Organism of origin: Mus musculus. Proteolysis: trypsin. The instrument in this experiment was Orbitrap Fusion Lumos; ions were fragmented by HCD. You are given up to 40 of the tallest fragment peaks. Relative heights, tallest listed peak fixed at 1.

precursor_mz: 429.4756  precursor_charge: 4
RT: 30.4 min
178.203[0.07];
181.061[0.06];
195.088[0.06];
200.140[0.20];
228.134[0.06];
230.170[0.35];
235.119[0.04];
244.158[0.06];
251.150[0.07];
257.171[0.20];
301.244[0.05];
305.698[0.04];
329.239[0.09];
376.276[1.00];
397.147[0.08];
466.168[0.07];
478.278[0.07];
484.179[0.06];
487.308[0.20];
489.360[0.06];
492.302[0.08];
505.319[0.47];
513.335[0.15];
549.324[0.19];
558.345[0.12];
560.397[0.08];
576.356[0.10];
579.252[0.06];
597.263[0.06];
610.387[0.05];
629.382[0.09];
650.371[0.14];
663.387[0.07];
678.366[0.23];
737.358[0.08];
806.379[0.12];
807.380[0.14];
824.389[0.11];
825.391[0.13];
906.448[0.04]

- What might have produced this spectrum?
  NIIHGSDSVESAEK(tmt)
Probability: 0.99

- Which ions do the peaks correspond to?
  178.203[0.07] unknown;
181.061[0.06] unknown;
195.088[0.06] int. HG;
200.140[0.20] a2+;
228.134[0.06] b2+;
230.170[0.35] intact tag;
235.119[0.04] unknown;
244.158[0.06] y2-H2O++;
251.150[0.07] int. IH;
257.171[0.20] unknown;
301.244[0.05] unknown;
305.698[0.04] unknown;
329.239[0.09] unknown;
376.276[1.00] y1+;
397.147[0.08] int. HGSD;
466.168[0.07] unknown;
478.278[0.07] b4+;
484.179[0.06] unknown;
487.308[0.20] y2-H2O+;
489.360[0.06] unknown;
492.302[0.08] unknown;
505.319[0.47] y2+;
513.335[0.15] unknown;
549.324[0.19] unknown;
558.345[0.12] y3-H2O+;
560.397[0.08] unknown;
576.356[0.10] y3+;
579.252[0.06] unknown;
597.263[0.06] unknown;
610.387[0.05] unknown;
629.382[0.09] unknown;
650.371[0.14] unknown;
663.387[0.07] y4+;
678.366[0.23] unknown;
737.358[0.08] b7+;
806.379[0.12] b8-H2O+;
807.380[0.14] unknown;
824.389[0.11] b8+;
825.391[0.13] unknown;
906.448[0.04] unknown